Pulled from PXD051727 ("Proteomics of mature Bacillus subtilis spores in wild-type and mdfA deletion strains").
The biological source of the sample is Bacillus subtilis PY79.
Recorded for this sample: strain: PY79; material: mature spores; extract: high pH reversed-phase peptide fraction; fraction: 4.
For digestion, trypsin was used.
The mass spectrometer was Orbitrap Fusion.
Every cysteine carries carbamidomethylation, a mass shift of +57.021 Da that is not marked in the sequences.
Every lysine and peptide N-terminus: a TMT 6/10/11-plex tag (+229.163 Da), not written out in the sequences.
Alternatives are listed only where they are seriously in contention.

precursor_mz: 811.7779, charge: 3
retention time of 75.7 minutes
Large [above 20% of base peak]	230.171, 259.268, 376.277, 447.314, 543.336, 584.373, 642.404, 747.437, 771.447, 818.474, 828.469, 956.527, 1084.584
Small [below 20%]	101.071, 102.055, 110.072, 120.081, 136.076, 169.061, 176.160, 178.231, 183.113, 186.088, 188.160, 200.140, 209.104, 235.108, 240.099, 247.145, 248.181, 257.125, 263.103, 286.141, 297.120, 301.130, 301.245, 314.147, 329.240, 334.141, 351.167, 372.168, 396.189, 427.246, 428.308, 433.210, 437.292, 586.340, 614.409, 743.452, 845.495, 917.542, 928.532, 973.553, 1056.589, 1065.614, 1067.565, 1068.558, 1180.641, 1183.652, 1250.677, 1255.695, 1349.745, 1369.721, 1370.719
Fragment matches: imm Q at 101.071, imm E at 102.055, imm H at 110.072, imm F at 120.081, imm Y at 136.076, internal GQ at 186.088, internal HA at 209.104, cleaved tag at 230.171, internal AY at 235.108, internal FV at 247.145, internal QQ at 257.125, internal DF at 263.103, internal VEG at 286.141, internal YH at 301.130, a1 at 301.245, internal GQQ at 314.147, b1 at 329.240, internal ADF at 334.141, internal AYH at 372.168, y1 at 376.277, b2 at 428.308, internal VADF at 433.210, y2 at 447.314, b3 at 543.336, y3 at 584.373, a4 at 614.409, b4 at 642.404, a5 at 743.452, y4 at 747.437, b5 at 771.447, y5 at 818.474, b6 at 828.469, y6 at 917.542, a7 at 928.532, b7 at 956.527, a8 at 1056.589, b8-NH3 at 1067.565, b8 at 1084.584, b9 at 1183.652, y9 at 1250.677, y10 at 1349.745, b11 at 1369.721
Matches:
1) VVDVEGQQVADFVAYHAK [0.99]
Mods: only the fixed ones | Chemical formula: C105[13C]8H175N25[15N]2O32 | Precursor error: +0.5 ppm | Bonds covered: 16 of 17 | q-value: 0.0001 | Protein: Uncharacterized protein YcgI (ycgI, O31473) | Location: 25-42 | Species: Bacillus subtilis